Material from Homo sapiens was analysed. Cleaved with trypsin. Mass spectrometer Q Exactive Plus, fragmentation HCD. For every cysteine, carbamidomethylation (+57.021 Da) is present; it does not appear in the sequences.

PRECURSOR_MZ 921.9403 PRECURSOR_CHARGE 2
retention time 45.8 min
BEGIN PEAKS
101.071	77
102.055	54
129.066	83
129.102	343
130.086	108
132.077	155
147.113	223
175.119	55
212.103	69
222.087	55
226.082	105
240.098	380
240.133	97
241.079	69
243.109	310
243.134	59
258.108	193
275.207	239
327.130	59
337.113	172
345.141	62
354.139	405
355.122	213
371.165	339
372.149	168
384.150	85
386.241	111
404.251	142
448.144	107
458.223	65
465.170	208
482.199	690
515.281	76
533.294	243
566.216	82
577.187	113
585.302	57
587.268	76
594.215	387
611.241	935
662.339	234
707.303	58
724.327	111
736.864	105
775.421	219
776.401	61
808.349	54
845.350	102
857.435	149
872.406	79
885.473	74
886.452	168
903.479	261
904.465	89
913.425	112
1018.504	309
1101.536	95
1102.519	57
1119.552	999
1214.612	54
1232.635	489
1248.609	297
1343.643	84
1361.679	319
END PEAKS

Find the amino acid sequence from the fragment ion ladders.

With m/z 921.9403 and charge 2+, the precursor has a neutral mass of 1841.866 Da.

y-ion series, C-terminus onward, starting at 19.018 (water plus a proton):
y1 147.113: +128.095 = K
y2 275.207: +128.094 = K
y3 404.251: +129.044 = E
y4 533.294: +129.043 = E
y5 662.339: +129.045 = E
y6 775.421: +113.082 = L/I
y7 903.479: +128.058 = Q
y8 1018.504: +115.025 = D
y9 1119.552: +101.048 = T
y10 1232.635: +113.083 = L/I
y11 1361.679: +129.044 = E
Remainder from the last y ion to MH+: 481.19 = a gap of unknown composition

b ladder from the N-terminus, baseline proton = 1.007:
b(n) 240.098: +239.091 = a gap of unknown composition
b(n) 354.139: +114.041 = N
b(n) 482.199: +128.060 = Q
b(n) 611.241: +129.042 = E
b(n) 724.327: +113.086 = L/I

From these steps alone: [239.091]NQELTDQLEEEKK. L stands for leucine or isoleucine, which have the same mass.

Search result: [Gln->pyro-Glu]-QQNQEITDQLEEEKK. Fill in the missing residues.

[Gln->pyro-Glu]-QQ accounts for the 239.091 gap (calc. 239.091).
Whole peptide: calculated 1841.864 Da, measured 1841.866.

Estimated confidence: 0.99
Identified fragments: Imm-Q (101.071), Imm-E (102.055), y1-H2O (129.102), y1-NH3 (130.086), y1 (147.113), a2 (212.103), b2-H2O (222.087), b2 (240.098), internal QN (243.109), internal EI (243.134), internal QE (258.108), y2 (275.207), internal TDQ-H2O (327.130), b3-NH3 (337.113), internal TDQ (345.141), b3 (354.139), internal QNQ (371.165), internal NQE (372.149), y3-H2O (386.241), y3 (404.251), internal ITDQ (458.223), b4-NH3 (465.170), b4 (482.199), y4-H2O (515.281), y4 (533.294), b5-NH3 (594.215), b5 (611.241), y5 (662.339), b6-NH3 (707.303), b6 (724.327), y12-NH3++ (736.864), y6 (775.421), b7-NH3 (808.349), y7-H2O (885.473), y7-NH3 (886.452), y7 (903.479), prec-NH3++ (913.425), y8 (1018.504), y9-H2O (1101.536), y9-NH3 (1102.519), y9 (1119.552), y10 (1232.635), y11 (1361.679)